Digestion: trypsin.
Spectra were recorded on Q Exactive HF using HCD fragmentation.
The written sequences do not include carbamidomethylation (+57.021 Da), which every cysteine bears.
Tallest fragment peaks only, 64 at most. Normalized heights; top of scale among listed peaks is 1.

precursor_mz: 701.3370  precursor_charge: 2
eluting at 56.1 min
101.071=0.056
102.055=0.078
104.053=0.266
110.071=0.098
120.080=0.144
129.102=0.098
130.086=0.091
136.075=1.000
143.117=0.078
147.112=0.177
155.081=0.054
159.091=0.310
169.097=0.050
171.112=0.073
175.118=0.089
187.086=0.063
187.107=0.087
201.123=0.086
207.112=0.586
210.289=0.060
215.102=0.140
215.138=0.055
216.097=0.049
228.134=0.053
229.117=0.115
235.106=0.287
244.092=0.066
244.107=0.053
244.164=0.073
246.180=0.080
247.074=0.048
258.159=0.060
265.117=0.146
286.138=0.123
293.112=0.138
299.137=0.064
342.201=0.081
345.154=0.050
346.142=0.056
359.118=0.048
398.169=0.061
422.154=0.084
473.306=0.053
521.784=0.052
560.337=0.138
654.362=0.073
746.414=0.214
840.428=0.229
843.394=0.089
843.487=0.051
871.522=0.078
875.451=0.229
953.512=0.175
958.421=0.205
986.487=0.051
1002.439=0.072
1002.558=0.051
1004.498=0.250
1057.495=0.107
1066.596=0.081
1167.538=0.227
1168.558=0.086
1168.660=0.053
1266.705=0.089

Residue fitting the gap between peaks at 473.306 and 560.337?
The difference is 87.031, which corresponds to serine (S), residue mass 87.032.

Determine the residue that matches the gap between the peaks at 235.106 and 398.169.
The spacing of 163.063 matches tyrosine (Y), whose residue mass is 163.063.

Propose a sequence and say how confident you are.
AYYEEWSNLVK - almost certain

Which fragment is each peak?
y1 147.11; y2 246.18; y4 473.31; y5 560.34; y6 746.41; y7 875.45; y8 1004.50; b2 235.11; b3 398.17; y1-18 129.10; y1-17 130.09; y8-18 986.49; a2 207.11; int NL 228.13; int YE-28 265.12; int YE 293.11; int YEE 422.15; immonium E 102.06; immonium Y 136.08; immonium W 159.09

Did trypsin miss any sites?
No missed sites.

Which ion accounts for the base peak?
m/z 136.075 corresponds to immonium Y, i.e. the immonium ion of tyrosine.

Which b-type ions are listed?
b2 and b3.

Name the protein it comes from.
Uncharacterized protein LOC116307503 (LOC116307503, A0A6P8J264, Actinia tenebrosa), residues 55 to 65 (not unique: other genes encoding it, 1).